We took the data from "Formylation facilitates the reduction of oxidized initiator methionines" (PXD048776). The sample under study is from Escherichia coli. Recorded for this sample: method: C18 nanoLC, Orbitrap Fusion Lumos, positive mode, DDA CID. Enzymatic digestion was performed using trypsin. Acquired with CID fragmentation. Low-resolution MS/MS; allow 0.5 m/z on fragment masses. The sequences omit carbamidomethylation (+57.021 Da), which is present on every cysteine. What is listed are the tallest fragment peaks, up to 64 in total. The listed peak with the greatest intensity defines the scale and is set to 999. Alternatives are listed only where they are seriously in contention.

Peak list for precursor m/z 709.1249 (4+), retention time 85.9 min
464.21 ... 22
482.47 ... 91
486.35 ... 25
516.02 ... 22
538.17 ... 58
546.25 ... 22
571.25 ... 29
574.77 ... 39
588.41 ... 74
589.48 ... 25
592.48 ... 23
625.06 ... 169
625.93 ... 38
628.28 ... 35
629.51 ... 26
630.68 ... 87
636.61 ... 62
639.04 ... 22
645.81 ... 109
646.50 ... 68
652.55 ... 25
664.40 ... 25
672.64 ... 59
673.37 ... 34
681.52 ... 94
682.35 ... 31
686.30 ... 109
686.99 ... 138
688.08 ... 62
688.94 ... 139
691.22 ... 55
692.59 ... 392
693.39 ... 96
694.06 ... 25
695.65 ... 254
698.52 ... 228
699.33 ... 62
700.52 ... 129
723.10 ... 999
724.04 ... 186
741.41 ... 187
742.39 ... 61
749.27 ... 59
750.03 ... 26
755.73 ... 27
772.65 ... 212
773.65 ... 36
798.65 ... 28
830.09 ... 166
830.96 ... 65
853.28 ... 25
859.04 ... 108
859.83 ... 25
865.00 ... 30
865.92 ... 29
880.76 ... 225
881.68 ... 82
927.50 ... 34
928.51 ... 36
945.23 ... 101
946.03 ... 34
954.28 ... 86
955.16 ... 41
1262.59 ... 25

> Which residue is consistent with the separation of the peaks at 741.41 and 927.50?
For a gap of 186.09, the match is tryptophan (W), with residue mass 186.08.

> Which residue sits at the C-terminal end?
Lysine [K].

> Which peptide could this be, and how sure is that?
LKAEEGIWM(ox)TDVPVPELGHNDLLIK 99%

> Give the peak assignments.
482.47	y13(3+)
486.35	y4
571.25	b5
625.06	y11(2+)
628.28	b6
645.81	b11(2+)
686.30	b12-H2O(2+)
692.59	y18-H2O(3+)
695.65	b12(2+)
698.52	y18(3+) or y6-NH3
723.10	y13(2+)
741.41	b7
742.39	b7 13C
772.65	y14(2+)
830.09	y15(2+)
859.04	b23(3+) or y23-H2O(3+)
880.76	y16(2+)
927.50	b8
945.23	y17-H2O(2+)
954.28	y17(2+) or b17-H2O(2+)

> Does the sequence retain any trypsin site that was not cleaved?
1, on the C-terminal side of K2.

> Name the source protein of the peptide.
L-threonine 3-dehydrogenase (tdh, Q8XEJ1), residues 7 to 31.

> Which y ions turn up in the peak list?
y4, y11, y13, y14, y15 and y16.